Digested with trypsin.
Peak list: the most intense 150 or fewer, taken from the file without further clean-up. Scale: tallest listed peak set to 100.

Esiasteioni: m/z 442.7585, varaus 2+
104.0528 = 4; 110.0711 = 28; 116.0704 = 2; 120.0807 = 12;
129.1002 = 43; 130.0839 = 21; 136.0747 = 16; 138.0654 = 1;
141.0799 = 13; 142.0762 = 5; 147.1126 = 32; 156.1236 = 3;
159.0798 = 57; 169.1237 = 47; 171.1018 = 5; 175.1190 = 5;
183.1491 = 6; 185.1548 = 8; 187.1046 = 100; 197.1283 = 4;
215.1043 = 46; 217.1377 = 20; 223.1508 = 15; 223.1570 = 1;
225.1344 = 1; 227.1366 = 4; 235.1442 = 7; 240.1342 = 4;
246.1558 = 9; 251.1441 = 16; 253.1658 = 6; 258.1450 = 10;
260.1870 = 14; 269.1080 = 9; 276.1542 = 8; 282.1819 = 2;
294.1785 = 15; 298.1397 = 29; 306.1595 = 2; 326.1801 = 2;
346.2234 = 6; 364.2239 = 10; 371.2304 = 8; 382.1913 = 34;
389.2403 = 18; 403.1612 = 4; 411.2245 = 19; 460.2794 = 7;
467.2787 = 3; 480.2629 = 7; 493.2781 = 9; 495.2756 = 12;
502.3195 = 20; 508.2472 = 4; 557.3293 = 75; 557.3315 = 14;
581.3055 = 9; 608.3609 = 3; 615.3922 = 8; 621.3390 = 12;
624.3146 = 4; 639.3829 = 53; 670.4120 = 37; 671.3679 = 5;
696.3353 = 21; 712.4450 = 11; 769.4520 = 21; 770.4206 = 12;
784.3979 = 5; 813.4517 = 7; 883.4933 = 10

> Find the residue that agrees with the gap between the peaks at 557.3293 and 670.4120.
Difference 113.0827, in line with leucine or isoleucine (L/I) (residue mass 113.0841).

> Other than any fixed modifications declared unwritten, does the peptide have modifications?
No.

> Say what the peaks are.
147.1126 (y1 +K) | 389.2403 (y3 +EL) | 460.2794 (y4 +A) | 557.3293 (y5 +P) | 670.4120 (y6 +L) | 215.1043 (b2 +DV) | 130.0839 (y1-NH3) | 371.2304 (y3-H2O) | 187.1046 (a2) | 282.1819 (int. LPA) | 298.1397 (int. PAE) | 411.2245 (int. LPAE)

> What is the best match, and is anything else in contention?
DVLPAELK, probable

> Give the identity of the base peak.
m/z 187.1046, ion a2, the first 2 residues (DV), charge 1+, minus CO.

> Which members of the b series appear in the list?
b2.